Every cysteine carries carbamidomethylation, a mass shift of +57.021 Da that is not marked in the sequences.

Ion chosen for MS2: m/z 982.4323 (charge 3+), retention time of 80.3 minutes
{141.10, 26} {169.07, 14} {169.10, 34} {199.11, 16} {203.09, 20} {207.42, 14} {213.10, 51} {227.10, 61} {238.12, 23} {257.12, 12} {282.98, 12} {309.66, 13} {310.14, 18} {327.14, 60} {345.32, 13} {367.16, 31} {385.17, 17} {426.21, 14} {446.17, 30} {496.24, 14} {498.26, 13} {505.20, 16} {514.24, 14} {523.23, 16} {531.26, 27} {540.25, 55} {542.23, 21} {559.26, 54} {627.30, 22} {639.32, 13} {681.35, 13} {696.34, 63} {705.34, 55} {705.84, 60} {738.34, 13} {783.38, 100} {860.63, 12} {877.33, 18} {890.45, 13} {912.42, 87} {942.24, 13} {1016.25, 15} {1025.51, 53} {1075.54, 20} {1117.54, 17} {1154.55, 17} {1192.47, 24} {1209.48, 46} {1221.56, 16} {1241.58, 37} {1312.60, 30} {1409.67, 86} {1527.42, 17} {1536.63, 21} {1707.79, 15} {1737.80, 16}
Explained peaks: 141.10 [int(PA-CO)], 169.10 [int(PA)], 199.11 [int(TP)], 203.09 [b2], 213.10 [y2], 227.10 [int(EP)], 327.14 [y3], 385.17 [int(PASE)], 426.21 [y4], 446.17 [b4], 496.24 [int(PETPA)], 523.23 [y5-NH3], 531.26 [a5], 540.25 [y5], 542.23 [b5-NH3], 559.26 [b5], 627.30 [int(PASELE)], 639.32 [y6], 696.34 [y7], 705.34 [y14++], 705.84 [y14++ M+1], 783.38 [y8], 912.42 [y9], 1025.51 [y10], 1154.55 [y11], 1209.48 [b10], 1241.58 [y12], 1312.60 [y13], 1409.67 [y14], 1536.63 [b13]
Candidate: MAENIYNDEEPETPASELESGVNVNHG
Estimated confidence: near certain
Formula: C122H185N33O50S
Precursor mass error: +2.8 ppm
Bond coverage: 17 of 26
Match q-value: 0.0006
Protein: Probable histone-binding protein Caf1 (LOC113509042, A0A7E5X604)
Species: Trichoplusia ni
Observed mass: 2944.275 Da
Stretches of unproven order: M1-A2, E3-N4, Y6-E10, P11-T13, H26-G27

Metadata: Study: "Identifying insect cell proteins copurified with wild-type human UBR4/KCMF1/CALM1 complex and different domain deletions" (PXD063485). Derived from Trichoplusia ni. Sample details: strain: High Five cells; material: purified recombinant human UBR4/KCMF1/CALM1 complex with copurified insect proteins; extract: HisTrap affinity and size-exclusion purification. Peptides were generated by digestion with Asp-N. The instrument was Orbitrap Exploris 480, and the fragmentation method was HCD.